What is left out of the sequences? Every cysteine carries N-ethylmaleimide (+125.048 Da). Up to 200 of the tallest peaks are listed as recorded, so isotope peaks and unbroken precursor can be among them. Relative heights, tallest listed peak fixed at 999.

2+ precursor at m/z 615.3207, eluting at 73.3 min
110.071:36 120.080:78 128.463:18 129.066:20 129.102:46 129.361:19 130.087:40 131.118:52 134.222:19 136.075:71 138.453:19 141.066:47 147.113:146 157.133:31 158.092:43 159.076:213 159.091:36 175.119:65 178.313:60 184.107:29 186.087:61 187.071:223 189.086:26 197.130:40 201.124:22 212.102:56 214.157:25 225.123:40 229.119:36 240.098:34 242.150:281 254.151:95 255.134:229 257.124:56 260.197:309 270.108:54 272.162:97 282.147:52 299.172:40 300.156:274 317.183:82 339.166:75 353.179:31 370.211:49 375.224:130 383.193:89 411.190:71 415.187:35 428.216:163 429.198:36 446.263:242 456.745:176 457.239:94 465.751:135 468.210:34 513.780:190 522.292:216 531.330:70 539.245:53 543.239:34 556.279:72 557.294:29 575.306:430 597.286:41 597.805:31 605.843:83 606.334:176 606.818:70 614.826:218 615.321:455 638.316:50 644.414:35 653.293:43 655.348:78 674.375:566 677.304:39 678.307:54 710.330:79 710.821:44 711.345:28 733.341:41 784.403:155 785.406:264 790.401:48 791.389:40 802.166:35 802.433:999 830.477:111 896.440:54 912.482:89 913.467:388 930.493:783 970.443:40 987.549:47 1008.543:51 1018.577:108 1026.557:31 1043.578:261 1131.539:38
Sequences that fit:
#1 N[Deamidated]ALQQVEADLK	0.98
Modifications: deamidation on N1; Calculated mass: 1228.6299 Da; Matched intensity: 71%; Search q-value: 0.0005; Precursor neutral mass: 1228.627 Da
Explained peaks:
y1-H2O 129.102
y1-NH3 130.087
y1 147.113
a2 159.076
b2 187.071
internal VE-CO 201.124
internal LQ-CO 214.157
internal VE 229.119
internal LQ 242.150
internal QQ 257.124
y2 260.197
a3 272.162
b3-H2O 282.147
b3 300.156
internal LQQ 370.211
y3 375.224
b4-NH3 411.190
internal VEAD 415.187
b4 428.216
internal EADL 429.198
y4 446.263
y8-H2O(2+) 456.745
y8-NH3(2+) 457.239
y8(2+) 465.751
y9-NH3(2+) 513.780
y9(2+) 522.292
b5-NH3 539.245
b5 556.279
y5-H2O 557.294
y5 575.306
p-NH3(2+) 606.818
p(2+) 615.321
b6-NH3 638.316
b6 655.348
y6 674.375
y7-NH3 785.406
y7 802.433
y8-H2O 912.482
y8-NH3 913.467
y8 930.493
b9 970.443
y9-NH3 1026.557
y9 1043.578

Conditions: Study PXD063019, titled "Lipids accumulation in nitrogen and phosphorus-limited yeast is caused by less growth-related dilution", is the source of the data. The study's record names Yarrowia lipolytica and Rhodotorula toruloides. The sample: strain: IFO0880; material: cells; method: label-free data-dependent acquisition, Orbitrap Fusion Lumos. Proteolytic enzyme: trypsin. Dissociation method: HCD.